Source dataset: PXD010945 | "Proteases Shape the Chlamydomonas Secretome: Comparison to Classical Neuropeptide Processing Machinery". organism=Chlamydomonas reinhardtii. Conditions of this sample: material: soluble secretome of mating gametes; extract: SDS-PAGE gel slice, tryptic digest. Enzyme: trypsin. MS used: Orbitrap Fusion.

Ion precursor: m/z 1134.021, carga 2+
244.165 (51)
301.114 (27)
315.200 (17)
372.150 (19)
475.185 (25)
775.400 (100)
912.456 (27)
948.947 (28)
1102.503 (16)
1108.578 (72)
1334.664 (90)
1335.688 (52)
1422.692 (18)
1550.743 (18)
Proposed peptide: DANAPTM[+15.9949]ESPEPVHPSFEAPK, probability 0.90
Mods: oxidation on M7
Monoisotopic mass: 2266.0212 Da
Backbone bonds with an ion: 9 of 20
Neutral mass: 2266.027 Da
Peaks accounted for:
244.165 → y2
301.114 → b3
315.200 → y3
372.150 → b4
475.185 → internal PTM[+15.9949]E
775.400 → y7
912.456 → y8
1108.578 → y10
1334.664 → y12
1550.743 → y14